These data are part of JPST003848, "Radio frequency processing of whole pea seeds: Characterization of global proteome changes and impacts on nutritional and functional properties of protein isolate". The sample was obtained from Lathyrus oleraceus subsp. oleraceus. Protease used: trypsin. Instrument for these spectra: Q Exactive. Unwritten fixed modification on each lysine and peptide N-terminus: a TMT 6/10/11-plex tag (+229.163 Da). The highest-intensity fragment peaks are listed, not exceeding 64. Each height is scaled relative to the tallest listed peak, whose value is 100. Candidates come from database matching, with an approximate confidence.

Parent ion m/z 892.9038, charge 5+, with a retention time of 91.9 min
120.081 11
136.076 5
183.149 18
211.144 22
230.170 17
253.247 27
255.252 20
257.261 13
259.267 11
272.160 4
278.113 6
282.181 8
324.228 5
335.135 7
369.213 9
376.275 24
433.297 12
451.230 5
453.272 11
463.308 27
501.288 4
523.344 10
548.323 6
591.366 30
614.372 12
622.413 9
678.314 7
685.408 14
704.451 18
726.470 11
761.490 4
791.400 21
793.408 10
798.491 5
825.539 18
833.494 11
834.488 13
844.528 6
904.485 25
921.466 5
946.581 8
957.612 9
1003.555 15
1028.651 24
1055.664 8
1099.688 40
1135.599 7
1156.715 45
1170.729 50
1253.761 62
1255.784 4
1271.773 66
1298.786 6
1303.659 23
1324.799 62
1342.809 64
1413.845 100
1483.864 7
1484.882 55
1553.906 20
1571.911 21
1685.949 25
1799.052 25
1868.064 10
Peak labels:
120.081  immonium F
136.076  immonium Y
183.149  internal-PL-CO
211.144  internal-PL
230.170  whole tag
278.113  internal-NY
282.181  internal-PLA
324.228  internal-PLI
335.135  internal-NYG
376.275  y_1
453.272  internal-PLIE
463.308  y_2
591.366  y_3
704.451  y_4
833.494  y_5
844.528  b_3
946.581  y_6
957.612  b_4
1028.651  b_5
1099.688  b_6
1156.715  y_8
1170.729  b_7
1253.761  b_8-H2O
1255.784  y_9
1271.773  b_8
1324.799  b_9-H2O
1342.809  b_9
1413.845  b_10
1484.882  b_11
1553.906  b_12-H2O
1571.911  b_12
1685.949  b_13
1799.052  b_14
1868.064  b_15-H2O
Putative peptide: KQELAAATAAASNLSVEDDPLAVNYGFVPLIEIQSK
Confidence: 90%
Modified residues: only the fixed ones
Formula: C192[13C]12H330N45[15N]3O62
Precursor mass error: +8.2 ppm
Explained intensity: 73%
Cleavages seen: 20 of 35
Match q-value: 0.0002
Taxon: Pisum sativum